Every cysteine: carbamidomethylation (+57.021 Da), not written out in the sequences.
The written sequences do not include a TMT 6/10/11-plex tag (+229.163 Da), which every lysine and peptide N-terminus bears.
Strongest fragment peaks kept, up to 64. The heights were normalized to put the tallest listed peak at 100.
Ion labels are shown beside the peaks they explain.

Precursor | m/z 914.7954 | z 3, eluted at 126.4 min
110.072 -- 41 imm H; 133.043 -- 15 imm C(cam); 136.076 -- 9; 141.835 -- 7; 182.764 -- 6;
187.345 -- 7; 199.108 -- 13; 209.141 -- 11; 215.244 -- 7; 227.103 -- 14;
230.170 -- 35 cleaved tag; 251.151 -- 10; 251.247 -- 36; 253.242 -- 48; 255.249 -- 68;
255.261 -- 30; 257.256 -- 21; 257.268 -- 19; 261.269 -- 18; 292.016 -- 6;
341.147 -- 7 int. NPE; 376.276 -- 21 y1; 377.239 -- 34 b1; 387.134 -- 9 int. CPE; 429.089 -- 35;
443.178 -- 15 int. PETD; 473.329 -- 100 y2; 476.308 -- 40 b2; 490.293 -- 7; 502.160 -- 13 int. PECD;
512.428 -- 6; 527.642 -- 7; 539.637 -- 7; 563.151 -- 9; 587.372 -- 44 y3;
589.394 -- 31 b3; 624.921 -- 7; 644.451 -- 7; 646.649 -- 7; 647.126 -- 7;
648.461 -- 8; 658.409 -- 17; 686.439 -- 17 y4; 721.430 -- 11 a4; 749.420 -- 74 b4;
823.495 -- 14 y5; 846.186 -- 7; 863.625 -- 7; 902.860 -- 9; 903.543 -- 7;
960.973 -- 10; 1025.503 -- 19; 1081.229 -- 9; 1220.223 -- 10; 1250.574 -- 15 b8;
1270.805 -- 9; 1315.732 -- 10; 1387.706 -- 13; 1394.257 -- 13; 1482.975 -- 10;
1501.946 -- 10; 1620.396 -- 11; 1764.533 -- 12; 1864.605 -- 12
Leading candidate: FVLCPECDNPETDLHVNPK
Estimated probability: 99%
Alternatives: n/a
PTMs: only the fixed ones | Mass error: +3.1 ppm | Explained intensity: 46% | Bond coverage: 10 of 18

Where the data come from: Species of origin: Cyprinodon variegatus. Sample conditions: run type: fraction series; material: liver; sex: male; TMT mix: 5 ethinyl estradiol 100 ng/L pools and 5 solvent control (DMSO) pools; time: 7 days exposure. Proteins were subjected to digestion with trypsin. Instrument: LTQ Orbitrap Elite.